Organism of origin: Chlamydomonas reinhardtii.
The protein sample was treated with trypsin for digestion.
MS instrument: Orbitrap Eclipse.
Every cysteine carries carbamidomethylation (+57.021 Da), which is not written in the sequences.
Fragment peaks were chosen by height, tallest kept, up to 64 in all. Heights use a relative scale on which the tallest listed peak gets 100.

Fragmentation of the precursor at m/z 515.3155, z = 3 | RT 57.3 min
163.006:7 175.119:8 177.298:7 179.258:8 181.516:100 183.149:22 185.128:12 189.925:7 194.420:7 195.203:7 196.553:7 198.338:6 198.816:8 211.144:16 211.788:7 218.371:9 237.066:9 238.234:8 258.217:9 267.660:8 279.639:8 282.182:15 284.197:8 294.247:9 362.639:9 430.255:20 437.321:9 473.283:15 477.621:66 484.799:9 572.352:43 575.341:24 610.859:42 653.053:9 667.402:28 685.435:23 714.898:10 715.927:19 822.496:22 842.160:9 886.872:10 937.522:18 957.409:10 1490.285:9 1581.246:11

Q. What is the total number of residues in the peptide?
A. Number of residues: 14.

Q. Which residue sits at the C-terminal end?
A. R, that is, arginine.

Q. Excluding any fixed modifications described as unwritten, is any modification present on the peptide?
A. No, nothing to report.

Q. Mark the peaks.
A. 175.119 -> y1 +R | 473.283 -> y4 +AVQ | 572.352 -> y5 +V | 685.435 -> y6 +I | 822.496 -> y7 +H | 937.522 -> y8 +D | 575.341 -> y10++ +LV | 610.859 -> y11++ +A | 667.402 -> y12++ +L | 715.927 -> y13++ +P | 477.621 -> y13+++ | 211.144 -> b2 +LP | 430.255 -> b8++ | 183.149 -> a2 | 185.128 -> LA internal | 282.182 -> PLA internal | 284.197 -> ALV internal

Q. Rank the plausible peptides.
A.
  LPLALVDHIVAVQR | secure, 99%